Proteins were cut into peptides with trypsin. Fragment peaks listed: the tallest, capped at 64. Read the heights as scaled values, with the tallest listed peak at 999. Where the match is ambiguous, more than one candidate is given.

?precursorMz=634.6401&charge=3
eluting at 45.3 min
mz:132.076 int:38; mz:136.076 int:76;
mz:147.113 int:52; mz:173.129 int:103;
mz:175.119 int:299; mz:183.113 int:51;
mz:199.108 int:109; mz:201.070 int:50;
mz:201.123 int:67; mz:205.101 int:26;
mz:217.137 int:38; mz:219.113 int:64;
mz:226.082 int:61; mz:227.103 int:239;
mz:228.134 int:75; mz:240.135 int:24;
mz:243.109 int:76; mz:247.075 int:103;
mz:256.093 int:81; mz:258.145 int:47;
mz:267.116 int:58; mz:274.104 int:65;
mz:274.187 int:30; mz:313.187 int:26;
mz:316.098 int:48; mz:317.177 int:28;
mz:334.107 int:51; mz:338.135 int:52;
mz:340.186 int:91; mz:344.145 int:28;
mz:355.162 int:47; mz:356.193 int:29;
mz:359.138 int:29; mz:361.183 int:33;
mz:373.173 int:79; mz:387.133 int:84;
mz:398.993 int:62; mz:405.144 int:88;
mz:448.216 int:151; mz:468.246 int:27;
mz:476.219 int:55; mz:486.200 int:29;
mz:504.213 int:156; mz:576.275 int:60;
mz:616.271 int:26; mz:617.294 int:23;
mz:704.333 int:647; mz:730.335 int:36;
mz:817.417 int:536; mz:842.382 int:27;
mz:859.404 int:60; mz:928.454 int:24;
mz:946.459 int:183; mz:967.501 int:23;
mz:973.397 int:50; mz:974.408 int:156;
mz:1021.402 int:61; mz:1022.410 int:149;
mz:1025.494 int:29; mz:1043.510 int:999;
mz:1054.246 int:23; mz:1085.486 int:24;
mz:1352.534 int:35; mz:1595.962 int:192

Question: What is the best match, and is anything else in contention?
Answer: MDSAVLNQPELAGQSADR, confident

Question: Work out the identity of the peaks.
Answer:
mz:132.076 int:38 [?]; mz:136.076 int:76 [?];
mz:147.113 int:52 [?]; mz:173.129 int:103 [?];
mz:175.119 int:299 [y_1]; mz:183.113 int:51 [?];
mz:199.108 int:109 [int PE-28]; mz:201.070 int:50 [?];
mz:201.123 int:67 [?]; mz:205.101 int:26 [?];
mz:217.137 int:38 [?]; mz:219.113 int:64 [?];
mz:226.082 int:61 [?]; mz:227.103 int:239 [int PE];
mz:228.134 int:75 [int LN]; mz:240.135 int:24 [int SAV-18];
mz:243.109 int:76 [int NQ]; mz:247.075 int:103 [b_2];
mz:256.093 int:81 [int DSA-18]; mz:258.145 int:47 [int SAV];
mz:267.116 int:58 [?]; mz:274.104 int:65 [int DSA];
mz:274.187 int:30 [?]; mz:313.187 int:26 [?];
mz:316.098 int:48 [b_3-18]; mz:317.177 int:28 [?];
mz:334.107 int:51 [b_3]; mz:338.135 int:52 [?];
mz:340.186 int:91 [int PEL]; mz:344.145 int:28 [?];
mz:355.162 int:47 [int QPE]; mz:356.193 int:29 [int LNQ];
mz:359.138 int:29 [?]; mz:361.183 int:33 [y_3];
mz:373.173 int:79 [int DSAV]; mz:387.133 int:84 [b_4-18];
mz:398.993 int:62 [?]; mz:405.144 int:88 [b_4];
mz:448.216 int:151 [y_4]; mz:468.246 int:27 [int QPEL];
mz:476.219 int:55 [a_5]; mz:486.200 int:29 [b_5-18];
mz:504.213 int:156 [b_5]; mz:576.275 int:60 [y_5];
mz:616.271 int:26 [y_6-17]; mz:617.294 int:23 [b_6];
mz:704.333 int:647 [y_7]; mz:730.335 int:36 [?];
mz:817.417 int:536 [y_8]; mz:842.382 int:27 [?];
mz:859.404 int:60 [b_8]; mz:928.454 int:24 [y_9-18];
mz:946.459 int:183 [y_9]; mz:967.501 int:23 [?];
mz:973.397 int:50 [?]; mz:974.408 int:156 [?];
mz:1021.402 int:61 [?]; mz:1022.410 int:149 [?];
mz:1025.494 int:29 [y_10-18]; mz:1043.510 int:999 [y_10];
mz:1054.246 int:23 [?]; mz:1085.486 int:24 [b_10];
mz:1352.534 int:35 [?]; mz:1595.962 int:192 [?]

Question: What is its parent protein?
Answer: Putative talin (G4V654), residues 1265 to 1282 (not unique: other genes encoding it, 2).

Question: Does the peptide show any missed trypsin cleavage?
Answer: Missed sites: 0.

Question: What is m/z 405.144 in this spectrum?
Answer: The identity of the m/z 405.144 peak is b_4: the first 4 residues (MDSA), charge 1+.